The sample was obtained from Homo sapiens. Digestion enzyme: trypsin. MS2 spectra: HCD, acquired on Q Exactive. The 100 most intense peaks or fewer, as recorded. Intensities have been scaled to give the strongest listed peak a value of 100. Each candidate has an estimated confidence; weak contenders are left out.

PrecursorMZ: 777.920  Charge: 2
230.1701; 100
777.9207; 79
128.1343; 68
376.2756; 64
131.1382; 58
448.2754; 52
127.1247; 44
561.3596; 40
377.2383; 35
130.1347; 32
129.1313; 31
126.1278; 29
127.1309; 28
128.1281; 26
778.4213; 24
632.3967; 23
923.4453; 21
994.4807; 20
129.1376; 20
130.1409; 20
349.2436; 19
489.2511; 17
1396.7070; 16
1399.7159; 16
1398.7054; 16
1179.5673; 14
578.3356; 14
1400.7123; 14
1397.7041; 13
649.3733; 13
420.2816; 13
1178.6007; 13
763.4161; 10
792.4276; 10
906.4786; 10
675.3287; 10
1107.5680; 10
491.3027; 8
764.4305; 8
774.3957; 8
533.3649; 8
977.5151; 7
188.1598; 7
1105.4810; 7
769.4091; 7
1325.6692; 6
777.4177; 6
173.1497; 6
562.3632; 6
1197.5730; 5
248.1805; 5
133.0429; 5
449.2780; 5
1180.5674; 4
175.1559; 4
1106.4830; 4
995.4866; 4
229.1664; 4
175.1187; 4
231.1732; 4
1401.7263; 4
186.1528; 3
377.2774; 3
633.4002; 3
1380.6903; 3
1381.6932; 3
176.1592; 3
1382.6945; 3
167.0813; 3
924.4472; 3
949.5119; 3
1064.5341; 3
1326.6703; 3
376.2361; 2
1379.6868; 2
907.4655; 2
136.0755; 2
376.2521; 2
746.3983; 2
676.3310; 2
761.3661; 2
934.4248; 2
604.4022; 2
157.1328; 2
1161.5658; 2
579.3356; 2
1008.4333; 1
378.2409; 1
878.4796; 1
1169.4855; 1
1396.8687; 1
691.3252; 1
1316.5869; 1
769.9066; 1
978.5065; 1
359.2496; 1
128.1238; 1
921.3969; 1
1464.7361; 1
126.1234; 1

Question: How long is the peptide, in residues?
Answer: The peptide has 10 residues.

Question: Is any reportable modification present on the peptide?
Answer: The answer is yes: a TMT 6/10/11-plex tag on the N-terminus, carbamidomethylation on C5 and a TMT 6/10/11-plex tag on K10.

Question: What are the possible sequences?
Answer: (tmt)-FALAC(cam)NASDK(tmt) [99%]

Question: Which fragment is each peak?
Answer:
ion	m/z
y1	376.2756
y2	491.3027
y3	578.3356
y4	649.3733
y5	763.4161
y6	923.4453
y7	994.4807
y8	1107.5680
y9	1178.6007
b1	377.2383
b2	448.2754
b3	561.3596
b4	632.3967
b5	792.4276
b6	906.4786
b7	977.5151
b8	1064.5341
b9	1179.5673
y1-NH3	359.2496
b9-H2O	1161.5658
a1	349.2436
a2	420.2816
a3	533.3649
a4	604.4022
a5	764.4305
a6	878.4796
a7	949.5119
p-NH3^2	769.4091
p^2	777.9207
immonium C(cam)	133.0429
whole tag	230.1701
reporter	126.1234
reporter	126.1278
reporter	127.1247
reporter	127.1309
reporter	128.1238
reporter	128.1281
reporter	128.1343
reporter	129.1313
reporter	129.1376
reporter	130.1347
reporter	130.1409
reporter	131.1382
whole tag+i	231.1732
y1+i	377.2774
b1+i	378.2409
b2+i	449.2780
b3+i	562.3632
y3+i	579.3356
b4+i	633.4002
p-NH3^2+i	769.9066
p^2+i	778.4213
y6+i	924.4472
y7+i	995.4866
b9+i	1180.5674

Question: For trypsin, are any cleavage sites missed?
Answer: No.

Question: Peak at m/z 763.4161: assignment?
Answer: m/z 763.4161 = y5; the last 5 residues (NASDK), charge 1+.